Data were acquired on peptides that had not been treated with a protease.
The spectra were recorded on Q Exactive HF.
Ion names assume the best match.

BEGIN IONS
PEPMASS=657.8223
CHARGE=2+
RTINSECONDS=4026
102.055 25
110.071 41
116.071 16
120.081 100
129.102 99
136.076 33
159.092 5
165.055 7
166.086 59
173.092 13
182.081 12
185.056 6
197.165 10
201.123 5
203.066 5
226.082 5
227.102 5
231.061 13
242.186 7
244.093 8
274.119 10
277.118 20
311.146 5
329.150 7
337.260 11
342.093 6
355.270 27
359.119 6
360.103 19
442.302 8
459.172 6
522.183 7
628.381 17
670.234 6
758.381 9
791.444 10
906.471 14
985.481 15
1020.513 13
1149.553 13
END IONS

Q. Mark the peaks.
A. 166.086 [y1] | 242.186 [b2] | 355.270 [b3] | 442.302 [b4] | 628.381 [b5] | 791.444 [b6] | 906.471 [b7] | 1020.513 [b8] | 1149.553 [b9] | 277.118 [y2-H2O] | 670.234 [y5-NH3] | 337.260 [b3-H2O] | 201.123 [internal IS] | 226.082 [internal NE-H2O] | 244.093 [internal NE] | 274.119 [internal SW] | 359.119 [internal DNE] | 522.183 [internal YDNE] | 102.055 [imm(E)] | 120.081 [imm(F)] | 136.076 [imm(Y)] | 159.092 [imm(W)]

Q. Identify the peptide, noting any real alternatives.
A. KLISWYDNEF
Reliability: confident, 99%
Could also be: none in contention

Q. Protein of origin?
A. Glyceraldehyde-3-phosphate dehydrogenase (GAPDH, P04406, Homo sapiens), residues 309 to 318.